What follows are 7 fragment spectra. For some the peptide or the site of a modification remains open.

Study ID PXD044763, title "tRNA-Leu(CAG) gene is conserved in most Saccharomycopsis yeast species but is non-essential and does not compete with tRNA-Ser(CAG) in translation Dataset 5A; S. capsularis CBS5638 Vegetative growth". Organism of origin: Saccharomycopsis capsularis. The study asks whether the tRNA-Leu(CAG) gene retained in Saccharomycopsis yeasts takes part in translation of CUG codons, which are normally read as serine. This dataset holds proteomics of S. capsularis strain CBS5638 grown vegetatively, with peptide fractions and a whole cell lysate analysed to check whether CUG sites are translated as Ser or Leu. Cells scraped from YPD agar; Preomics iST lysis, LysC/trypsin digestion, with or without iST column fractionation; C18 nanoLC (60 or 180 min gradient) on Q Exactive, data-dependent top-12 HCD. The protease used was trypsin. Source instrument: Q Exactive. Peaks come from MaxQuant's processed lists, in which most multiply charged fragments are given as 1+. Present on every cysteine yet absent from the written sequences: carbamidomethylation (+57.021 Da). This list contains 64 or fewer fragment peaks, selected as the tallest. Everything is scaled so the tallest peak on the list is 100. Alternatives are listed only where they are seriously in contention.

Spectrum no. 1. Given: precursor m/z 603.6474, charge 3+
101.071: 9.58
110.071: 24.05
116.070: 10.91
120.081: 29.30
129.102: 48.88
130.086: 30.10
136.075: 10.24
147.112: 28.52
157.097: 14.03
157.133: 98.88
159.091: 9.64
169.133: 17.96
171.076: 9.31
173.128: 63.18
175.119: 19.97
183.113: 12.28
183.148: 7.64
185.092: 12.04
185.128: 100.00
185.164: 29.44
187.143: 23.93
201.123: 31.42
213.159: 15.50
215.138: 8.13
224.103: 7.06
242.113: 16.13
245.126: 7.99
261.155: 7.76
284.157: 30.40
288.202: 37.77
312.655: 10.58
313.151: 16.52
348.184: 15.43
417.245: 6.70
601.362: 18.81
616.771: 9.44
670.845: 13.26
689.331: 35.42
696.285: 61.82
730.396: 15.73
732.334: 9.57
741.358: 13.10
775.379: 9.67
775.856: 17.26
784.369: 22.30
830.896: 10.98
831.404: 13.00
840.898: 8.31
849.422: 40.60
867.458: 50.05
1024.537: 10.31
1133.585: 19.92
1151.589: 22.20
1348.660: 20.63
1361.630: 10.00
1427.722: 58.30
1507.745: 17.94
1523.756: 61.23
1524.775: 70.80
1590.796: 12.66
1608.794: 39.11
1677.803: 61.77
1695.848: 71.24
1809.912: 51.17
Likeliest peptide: ISTIQDILPSLELSNK + a calcium ion in place of two protons (+37.947 Da) (site open), probability 90%
Protein match: Chaperone ATPase (DASC09_038760, A0AAV5QPB2)
Fragment annotation:
ion	m/z
imm. Q	101.071
y1-18	129.102
y1-17	130.086
y1	147.112
a2	173.128
b2-18	183.113
b2	201.123
y2	261.155
b3-18	284.157
y3	348.184
y12-17^2	689.331
y6	741.358
y10-18	1133.585
y10	1151.589
b12	1348.660
y13	1507.745
y14-18	1590.796
y14	1608.794
y15	1695.848

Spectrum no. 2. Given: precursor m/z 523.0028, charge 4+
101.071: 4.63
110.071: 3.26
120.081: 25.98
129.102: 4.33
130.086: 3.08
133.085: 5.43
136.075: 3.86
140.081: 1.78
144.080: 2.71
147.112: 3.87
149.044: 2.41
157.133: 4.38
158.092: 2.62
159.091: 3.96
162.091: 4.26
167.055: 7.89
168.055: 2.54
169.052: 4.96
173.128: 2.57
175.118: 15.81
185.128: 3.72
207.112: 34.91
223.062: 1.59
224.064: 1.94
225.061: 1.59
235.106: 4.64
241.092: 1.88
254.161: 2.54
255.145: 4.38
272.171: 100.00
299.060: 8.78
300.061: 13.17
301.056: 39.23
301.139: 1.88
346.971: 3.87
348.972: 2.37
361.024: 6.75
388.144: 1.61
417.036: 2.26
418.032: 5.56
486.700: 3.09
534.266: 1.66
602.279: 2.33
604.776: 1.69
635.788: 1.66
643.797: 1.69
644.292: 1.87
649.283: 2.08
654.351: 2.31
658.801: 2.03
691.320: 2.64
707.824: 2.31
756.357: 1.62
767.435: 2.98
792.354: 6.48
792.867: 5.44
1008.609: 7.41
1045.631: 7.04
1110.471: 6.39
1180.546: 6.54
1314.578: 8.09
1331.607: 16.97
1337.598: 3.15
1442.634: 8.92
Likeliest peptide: SFSSLSVPELTQQLFDPR and a calcium ion in place of two protons (+37.947 Da), position not fixed by the fragments, probability 40%
Fragment annotation:
ion	m/z
imm. Q	101.071
imm. F	120.081
y1-17	158.092
y1	175.118
a2	207.112
b2	235.106
y2-18	254.161
y2-17	255.145
y2	272.171
y4	534.266
y11^2	691.320
b12	1314.578
b13	1442.634

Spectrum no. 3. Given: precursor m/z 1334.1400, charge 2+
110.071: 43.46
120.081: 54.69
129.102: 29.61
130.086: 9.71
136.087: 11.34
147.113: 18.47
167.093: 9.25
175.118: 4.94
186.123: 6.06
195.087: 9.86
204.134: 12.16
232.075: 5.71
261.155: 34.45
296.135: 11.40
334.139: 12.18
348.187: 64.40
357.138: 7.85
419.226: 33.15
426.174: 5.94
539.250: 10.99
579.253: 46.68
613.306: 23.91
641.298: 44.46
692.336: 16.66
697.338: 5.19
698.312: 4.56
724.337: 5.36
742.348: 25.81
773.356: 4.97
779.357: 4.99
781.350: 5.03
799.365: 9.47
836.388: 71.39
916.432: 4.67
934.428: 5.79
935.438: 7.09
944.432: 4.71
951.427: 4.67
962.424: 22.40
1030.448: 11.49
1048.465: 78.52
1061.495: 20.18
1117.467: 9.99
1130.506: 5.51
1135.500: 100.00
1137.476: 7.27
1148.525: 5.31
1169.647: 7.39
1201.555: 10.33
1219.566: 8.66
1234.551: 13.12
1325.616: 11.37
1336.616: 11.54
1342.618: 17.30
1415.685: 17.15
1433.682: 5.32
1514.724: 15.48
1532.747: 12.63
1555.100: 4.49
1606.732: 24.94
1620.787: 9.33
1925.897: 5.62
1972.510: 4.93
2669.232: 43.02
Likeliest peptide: no confident match

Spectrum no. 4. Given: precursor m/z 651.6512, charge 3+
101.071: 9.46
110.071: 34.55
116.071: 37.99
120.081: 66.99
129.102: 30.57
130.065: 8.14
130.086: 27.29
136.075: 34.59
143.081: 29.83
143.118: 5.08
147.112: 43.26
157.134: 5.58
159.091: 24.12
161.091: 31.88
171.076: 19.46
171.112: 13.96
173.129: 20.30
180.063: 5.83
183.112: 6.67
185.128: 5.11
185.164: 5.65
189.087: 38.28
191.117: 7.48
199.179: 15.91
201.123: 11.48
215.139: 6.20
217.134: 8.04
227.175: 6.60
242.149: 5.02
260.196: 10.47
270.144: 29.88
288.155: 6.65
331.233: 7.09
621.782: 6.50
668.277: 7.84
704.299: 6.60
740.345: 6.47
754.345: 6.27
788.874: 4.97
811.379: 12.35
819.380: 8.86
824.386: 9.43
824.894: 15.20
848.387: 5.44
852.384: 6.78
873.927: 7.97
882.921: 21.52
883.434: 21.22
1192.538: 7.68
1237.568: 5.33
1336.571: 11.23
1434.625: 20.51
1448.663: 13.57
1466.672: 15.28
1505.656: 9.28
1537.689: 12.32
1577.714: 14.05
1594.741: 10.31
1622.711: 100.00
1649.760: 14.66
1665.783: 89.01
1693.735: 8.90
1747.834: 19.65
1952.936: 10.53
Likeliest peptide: STVAQFVQTLEQHDALK with a calcium ion in place of two protons (+37.947 Da); the site is not settled, probability 90%
Protein match: ATP synthase subunit alpha (DASC09_000490, A0AAV5QDC8)
Fragment annotation:
ion	m/z
imm. Q	101.071
imm. H	110.071
imm. F	120.081
y1-18	129.102
y1-17	130.086
internal-VA-28	143.118
y1	147.112
internal-AL-28	157.134
a2	161.091
b2-18	171.076
internal-VA	171.112
internal-TV-28	173.129
internal-TV-18	183.112
internal-AL	185.128
b2	189.087
internal-TV	201.123
internal-TL	215.139
y2	260.196
b3-18	270.144
b3	288.155
y3	331.233
b13^2	754.345
y13-18^2	788.874
y14-18^2	824.386
y14-17^2	824.894
y15-18^2	873.927
y15^2	882.921
y12-18	1448.663
y12	1466.672
y13-17	1577.714
y13	1594.741
b14	1622.711
y14	1665.783
b15	1693.735
y15-17	1747.834
parent	1952.936

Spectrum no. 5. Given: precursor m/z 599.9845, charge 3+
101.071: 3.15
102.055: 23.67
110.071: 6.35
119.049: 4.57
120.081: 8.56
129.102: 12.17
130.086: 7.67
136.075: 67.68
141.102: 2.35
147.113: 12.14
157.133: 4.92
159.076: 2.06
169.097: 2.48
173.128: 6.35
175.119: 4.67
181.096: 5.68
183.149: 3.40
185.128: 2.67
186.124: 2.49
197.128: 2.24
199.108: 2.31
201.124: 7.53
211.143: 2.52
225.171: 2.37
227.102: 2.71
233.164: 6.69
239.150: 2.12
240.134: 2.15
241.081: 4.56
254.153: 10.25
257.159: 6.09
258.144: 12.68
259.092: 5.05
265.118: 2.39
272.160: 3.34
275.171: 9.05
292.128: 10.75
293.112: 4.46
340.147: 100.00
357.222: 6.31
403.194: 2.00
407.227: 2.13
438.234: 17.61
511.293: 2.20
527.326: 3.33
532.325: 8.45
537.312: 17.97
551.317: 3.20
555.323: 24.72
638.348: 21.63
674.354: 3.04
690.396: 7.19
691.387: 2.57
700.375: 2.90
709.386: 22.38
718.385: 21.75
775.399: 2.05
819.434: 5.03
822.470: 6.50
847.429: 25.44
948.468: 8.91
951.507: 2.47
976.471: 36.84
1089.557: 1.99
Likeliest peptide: KQGADEVTFLNITSFK, probability 75%
Fragment annotation:
ion	m/z
imm. Q	101.071
imm. E	102.055
b2-18^2	120.081
y1-18	129.102
y1-17	130.086
y1	147.113
b2-18	239.150
b2-17	240.134
b2	257.159
y6	709.386
y7	822.470
b9	976.471
b10	1089.557

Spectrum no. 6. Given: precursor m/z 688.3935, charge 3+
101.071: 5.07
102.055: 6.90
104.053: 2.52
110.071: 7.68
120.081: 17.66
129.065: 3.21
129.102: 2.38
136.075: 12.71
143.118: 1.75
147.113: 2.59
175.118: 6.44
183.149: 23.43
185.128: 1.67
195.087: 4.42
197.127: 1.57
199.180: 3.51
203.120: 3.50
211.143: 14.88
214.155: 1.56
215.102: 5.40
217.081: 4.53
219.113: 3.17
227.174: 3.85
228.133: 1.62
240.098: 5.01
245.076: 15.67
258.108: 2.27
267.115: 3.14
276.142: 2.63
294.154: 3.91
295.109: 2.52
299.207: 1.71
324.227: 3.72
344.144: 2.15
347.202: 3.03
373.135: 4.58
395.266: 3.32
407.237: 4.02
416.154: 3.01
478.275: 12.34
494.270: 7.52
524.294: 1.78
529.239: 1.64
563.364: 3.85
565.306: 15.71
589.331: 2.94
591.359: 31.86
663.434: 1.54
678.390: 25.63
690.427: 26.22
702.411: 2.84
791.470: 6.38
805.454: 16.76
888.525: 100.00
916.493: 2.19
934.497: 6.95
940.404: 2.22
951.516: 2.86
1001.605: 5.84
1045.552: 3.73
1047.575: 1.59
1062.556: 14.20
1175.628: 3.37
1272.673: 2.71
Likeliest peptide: unidentified

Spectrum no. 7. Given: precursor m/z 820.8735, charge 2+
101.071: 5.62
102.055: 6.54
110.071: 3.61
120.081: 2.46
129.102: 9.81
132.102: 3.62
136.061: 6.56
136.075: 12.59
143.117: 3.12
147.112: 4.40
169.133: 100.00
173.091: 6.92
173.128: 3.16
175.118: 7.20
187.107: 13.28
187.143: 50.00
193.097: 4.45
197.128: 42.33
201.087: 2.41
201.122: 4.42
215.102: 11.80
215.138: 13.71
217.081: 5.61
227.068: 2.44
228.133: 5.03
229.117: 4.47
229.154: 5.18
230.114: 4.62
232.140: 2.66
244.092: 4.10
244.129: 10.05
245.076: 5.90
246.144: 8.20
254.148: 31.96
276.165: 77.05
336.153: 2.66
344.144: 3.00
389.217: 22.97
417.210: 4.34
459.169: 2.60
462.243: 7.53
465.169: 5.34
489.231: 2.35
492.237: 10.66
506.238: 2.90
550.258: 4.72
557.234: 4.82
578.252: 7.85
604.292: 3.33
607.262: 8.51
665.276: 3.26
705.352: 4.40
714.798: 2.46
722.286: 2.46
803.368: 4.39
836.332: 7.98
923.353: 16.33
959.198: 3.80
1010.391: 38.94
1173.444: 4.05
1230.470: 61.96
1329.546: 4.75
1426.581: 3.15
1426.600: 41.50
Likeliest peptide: not identified